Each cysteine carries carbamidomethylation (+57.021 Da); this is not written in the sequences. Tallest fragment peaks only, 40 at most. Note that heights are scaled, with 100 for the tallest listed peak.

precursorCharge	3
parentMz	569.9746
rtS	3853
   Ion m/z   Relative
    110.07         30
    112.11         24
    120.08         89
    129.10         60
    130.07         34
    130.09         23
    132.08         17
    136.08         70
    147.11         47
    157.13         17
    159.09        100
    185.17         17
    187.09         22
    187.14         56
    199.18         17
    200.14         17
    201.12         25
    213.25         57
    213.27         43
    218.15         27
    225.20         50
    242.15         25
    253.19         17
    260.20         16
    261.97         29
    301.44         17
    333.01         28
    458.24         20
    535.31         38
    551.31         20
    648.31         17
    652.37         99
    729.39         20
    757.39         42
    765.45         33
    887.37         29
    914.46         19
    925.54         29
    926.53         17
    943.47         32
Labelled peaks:
147.11	y1
218.15	y2
652.37	y6
765.45	y7
757.39	b7
943.47	b8
129.10	y1-H2O
130.09	y1-NH3
200.14	y2-H2O
201.12	a2
729.39	a7
136.08	imm(Y)
159.09	imm(W)
Matches:
#1 IDRPSSTWLTAYVAK	fairly confident
PTMs: none; Elemental formula: C78H122N20O23; Cleavages seen: 5 of 14; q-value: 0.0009; Protein: Complement C3a.1 precursor (c3a.1, A0A8M1P7C1); Location: 1053-1067; Taxon: Danio rerio; Peptide ends: one end was not made by the enzyme

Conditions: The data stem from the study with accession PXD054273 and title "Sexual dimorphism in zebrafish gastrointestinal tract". The biological source of the sample is Danio rerio. Conditions of this sample: material: gastrointestinal tract. Enzymatic digestion was performed using trypsin. The spectra come from Q Exactive HF, and fragmentation was by HCD.